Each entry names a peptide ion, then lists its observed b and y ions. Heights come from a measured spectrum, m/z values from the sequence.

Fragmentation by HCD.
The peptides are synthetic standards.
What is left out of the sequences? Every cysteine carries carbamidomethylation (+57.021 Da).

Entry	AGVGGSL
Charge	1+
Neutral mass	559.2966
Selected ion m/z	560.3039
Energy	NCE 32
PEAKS
• 129.066   119 b2
• 132.102   523 y1
• 219.134   999 y2
• 228.134   428 b3
• 276.155   309 y3
• 285.156   761 b4
• 333.177   785 y4
• 342.177   619 b5
• 429.209   666 b6
• 432.245   476 y5
• 489.267   143 y6
$$$$

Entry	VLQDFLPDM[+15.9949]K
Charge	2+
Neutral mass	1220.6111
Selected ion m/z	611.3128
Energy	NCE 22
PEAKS
• 147.113   166 y1
• 213.160   333 b2
• 341.218   333 b3
• 505.237   666 y8(2+)
• 506.228   999 y4
• 561.779   166 y9(2+)
• 603.314   166 b5
• 619.312   166 y5
• 716.398   333 b6
• 766.380   166 y6
• 881.407   500 y7
• 1009.466   500 y8
$$$$

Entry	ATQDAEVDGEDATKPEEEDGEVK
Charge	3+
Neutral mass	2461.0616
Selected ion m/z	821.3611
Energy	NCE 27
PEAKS
• 147.113   30 y1
• 173.092   170 b2
• 246.181   90 y2
• 301.151   50 b3
• 416.178   190 b4
• 432.245   110 y4
• 487.215   120 b5
• 516.230   60 y9(2+)
• 547.272   30 y5
• 580.278   50 y10(2+)
• 616.257   100 b6
• 630.801   20 y11(2+)
• 666.320   40 y12(2+)
• 676.315   20 y6
• 715.326   50 b7
• 723.833   90 y13(2+)
• 788.355   40 y14(2+)
• 805.357   20 y7
• 816.865   360 y15(2+)
• 830.353   20 b8
• 874.379   749 y16(2+)
• 923.913   749 y17(2+)
• 934.400   10 y8
• 988.434   699 y18(2+)
• 1023.953   599 y19(2+)
• 1031.453   370 y9
• 1081.466   999 y20(2+)
• 1145.496   310 y21(2+)
• 1159.548   40 y10
• 1202.481   10 b12
• 1260.595   40 y11
• 1331.633   30 y12
$$$$

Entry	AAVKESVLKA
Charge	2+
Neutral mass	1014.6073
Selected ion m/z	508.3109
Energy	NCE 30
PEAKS
• 143.081   240 b2
• 218.150   989 y2
• 242.150   130 b3
• 331.234   190 y3
• 370.245   50 b4
• 387.740   200 y7(2+)
• 437.274   500 y8(2+)
• 463.787   90 b9(2+)
• 472.792   789 y9(2+)
• 499.287   310 b5
• 517.334   140 y5
• 586.320   130 b6
• 646.377   420 y6
• 685.388   599 b7
• 774.472   569 y7
• 798.472   999 b8
• 873.540   230 y8
$$$$

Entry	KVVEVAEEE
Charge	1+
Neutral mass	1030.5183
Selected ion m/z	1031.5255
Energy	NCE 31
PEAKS
• 228.171   140 b2
• 277.103   110 y2
• 327.239   260 b3
• 406.146   90 y3
• 456.282   609 b4
• 555.350   999 b5
• 576.251   130 y5
• 626.387   689 b6
• 755.430   669 b7
• 884.472   559 b8
$$$$

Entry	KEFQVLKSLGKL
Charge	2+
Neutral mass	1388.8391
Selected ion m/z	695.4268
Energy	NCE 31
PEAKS
• 132.102   20 y1
• 258.145   130 b2
• 260.197   150 y2
• 317.218   180 y3
• 405.213   80 b3
• 430.302   70 y4
• 480.779   10 b8(2+)
• 517.334   150 y5
• 533.272   50 b4
• 565.832   30 b10(2+)
• 566.858   100 y10(2+)
• 629.880   999 b11(2+)
• 631.379   120 y11(2+)
• 632.340   140 b5
• 645.429   160 y6
• 745.424   150 b6
• 758.513   230 y7
• 857.582   160 y8
• 873.519   120 b7
• 960.551   40 b8
• 985.640   90 y9
• 1073.635   90 b9
• 1130.657   120 b10
• 1132.709   230 y10
• 1261.751   100 y11
$$$$

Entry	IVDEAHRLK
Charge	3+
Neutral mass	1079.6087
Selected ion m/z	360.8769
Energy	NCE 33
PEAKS
• 147.113   190 y1
• 213.160   70 b2
• 260.197   90 y2
• 277.182   320 y4(2+)
• 312.701   400 y5(2+)
• 328.187   10 b3
• 377.222   310 y6(2+)
• 411.217   20 b7(2+)
• 416.298   410 y3
• 434.735   689 y7(2+)
• 484.270   250 y8(2+)
• 553.357   919 y4
• 624.394   999 y5
• 753.437   609 y6
• 868.464   759 y7
$$$$

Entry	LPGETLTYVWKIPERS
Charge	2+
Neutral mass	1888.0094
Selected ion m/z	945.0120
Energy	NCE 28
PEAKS
• 211.144   60 b2
• 262.151   40 y2
• 391.194   20 y3
• 397.208   120 b4
• 488.246   779 y4
• 498.256   130 b5
• 601.330   270 y5
• 611.340   60 b6
• 639.846   20 y10(2+)
• 712.388   70 b7
• 729.425   160 y6
• 746.912   100 y12(2+)
• 811.433   40 y13(2+)
• 839.944   140 y14(2+)
• 875.451   70 b8
• 888.470   999 y15(2+)
• 892.491   50 b15(2+)
• 915.505   370 y7
• 974.519   120 b9
• 1014.573   240 y8
• 1160.599   40 b10
• 1177.636   210 y9
• 1278.684   250 y10
• 1288.694   90 b11
• 1391.768   100 y11
• 1401.778   210 b12
• 1492.816   110 y12
• 1678.880   80 y14
$$$$

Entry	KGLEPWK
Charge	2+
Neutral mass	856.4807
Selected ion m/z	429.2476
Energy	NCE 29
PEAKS
• 147.113   420 y1
• 186.124   30 b2
• 299.208   40 b3
• 333.192   160 y2
• 428.250   190 b4
• 430.245   869 y3
• 525.303   100 b5
• 559.287   80 y4
• 672.372   110 y5
• 711.382   180 b6
• 729.393   999 y6
$$$$